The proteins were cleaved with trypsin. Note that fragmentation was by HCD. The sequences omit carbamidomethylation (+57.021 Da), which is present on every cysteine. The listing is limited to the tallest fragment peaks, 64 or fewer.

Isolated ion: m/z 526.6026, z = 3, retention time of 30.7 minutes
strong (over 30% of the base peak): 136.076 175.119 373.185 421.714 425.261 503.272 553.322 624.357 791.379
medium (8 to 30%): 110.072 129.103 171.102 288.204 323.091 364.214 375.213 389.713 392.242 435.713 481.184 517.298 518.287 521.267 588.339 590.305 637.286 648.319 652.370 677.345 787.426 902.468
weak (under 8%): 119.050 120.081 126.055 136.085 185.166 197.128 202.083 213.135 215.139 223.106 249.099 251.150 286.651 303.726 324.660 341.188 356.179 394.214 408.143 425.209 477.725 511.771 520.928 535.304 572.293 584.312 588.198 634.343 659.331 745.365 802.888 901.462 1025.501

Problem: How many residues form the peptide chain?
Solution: It has 13 residues.

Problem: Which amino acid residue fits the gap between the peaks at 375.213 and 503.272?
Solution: The residue matching the gap of 128.059 is glutamine (Q), residue mass 128.059.

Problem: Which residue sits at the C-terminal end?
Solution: Arginine, i.e. R.

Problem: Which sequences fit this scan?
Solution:
  RFAQSSNYAQHLR: 0.99

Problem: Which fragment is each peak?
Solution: 136.08 [imm Y] | 624.36 [y5] | 553.32 [y4] | 791.38 [b7] | 175.12 [y1] | 425.26 [y3] | 503.27 [b4] | 288.20 [y2] | 787.43 [y6] | 590.31 [b5] | 110.07 [imm H] | 375.21 [b3] | 637.29 [b11-NH3^2] | 120.08 [imm F] | 394.21 [y6^2] | 659.33 [b6-H2O] | 477.73 [b8^2] | 901.46 [y7] | 520.93 [p-NH3^3] | 572.29 [b5-H2O] | 213.14 [y3^2] | 286.65 [b5-H2O^2] | 202.08 [internal-SN] | 251.15 [internal-HL]

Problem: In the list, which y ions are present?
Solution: y1, y2, y3, y4, y5, y6 and y7.